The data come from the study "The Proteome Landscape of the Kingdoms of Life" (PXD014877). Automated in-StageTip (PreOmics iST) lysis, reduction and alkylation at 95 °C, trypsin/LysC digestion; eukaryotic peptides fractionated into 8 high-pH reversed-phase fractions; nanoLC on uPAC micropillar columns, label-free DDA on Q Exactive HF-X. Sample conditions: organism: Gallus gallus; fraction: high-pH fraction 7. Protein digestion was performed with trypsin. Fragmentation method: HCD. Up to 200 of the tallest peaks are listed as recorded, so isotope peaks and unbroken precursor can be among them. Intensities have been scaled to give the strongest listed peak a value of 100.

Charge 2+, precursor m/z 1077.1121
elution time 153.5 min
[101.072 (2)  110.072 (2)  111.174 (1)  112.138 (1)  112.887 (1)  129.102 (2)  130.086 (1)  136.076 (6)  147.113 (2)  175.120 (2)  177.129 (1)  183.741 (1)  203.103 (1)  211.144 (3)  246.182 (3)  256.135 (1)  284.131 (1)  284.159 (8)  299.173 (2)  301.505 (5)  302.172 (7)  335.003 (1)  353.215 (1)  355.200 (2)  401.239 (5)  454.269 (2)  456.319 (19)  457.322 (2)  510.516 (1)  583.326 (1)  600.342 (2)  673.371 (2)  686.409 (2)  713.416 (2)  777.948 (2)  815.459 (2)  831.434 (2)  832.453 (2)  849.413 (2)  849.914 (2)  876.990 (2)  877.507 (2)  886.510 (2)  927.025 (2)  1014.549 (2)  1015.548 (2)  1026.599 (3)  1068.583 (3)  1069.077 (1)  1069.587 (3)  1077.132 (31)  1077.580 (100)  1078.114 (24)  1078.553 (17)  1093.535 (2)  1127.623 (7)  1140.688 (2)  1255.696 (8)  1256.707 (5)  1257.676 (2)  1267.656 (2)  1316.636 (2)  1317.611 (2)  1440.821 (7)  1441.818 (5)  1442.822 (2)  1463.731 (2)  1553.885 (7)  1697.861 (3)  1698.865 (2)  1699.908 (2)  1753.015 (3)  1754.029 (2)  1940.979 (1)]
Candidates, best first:
* TTVVAQLK[+57.0215]QLQAETEPIVK	90%
Mods: carbamidomethylation on K8 | Monoisotopic mass: 2152.2103 Da | Error: -0.3 ppm | Explained intensity: 34% | Backbone bonds with an ion: 13 of 18 | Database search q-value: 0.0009 | Neutral mass: 2152.210 Da | Order not fixed by the main ion series: A5-Q6, Q11-A12, T14-E15, P16-I17
Matched peaks:
ion	m/z
y1	147.113
y2	246.182
y4	456.319
y6	686.409
y7	815.459
y9	1014.549
y10	1127.623
y11	1255.696
y12	1440.821
y13	1553.885
y15	1753.015
y15^2+	876.990
b2	203.103
b3	302.172
b4	401.239
b6	600.342
b7	713.416
b9	1026.599
y1-H2O	129.102
y1-NH3	130.086
b3-H2O	284.159
b5-H2O	454.269
precursor-NH3^2+	1068.583
int. PI	211.144
int. VAQ	299.173
imm Q	101.072
y4 isotope	457.322
precursor-NH3^2+ isotope	1069.077
precursor-NH3^2+ 2nd isotope	1069.587
y11 isotope	1256.707
y12 isotope	1441.818
y12 2nd isotope	1442.822
y15 isotope	1754.029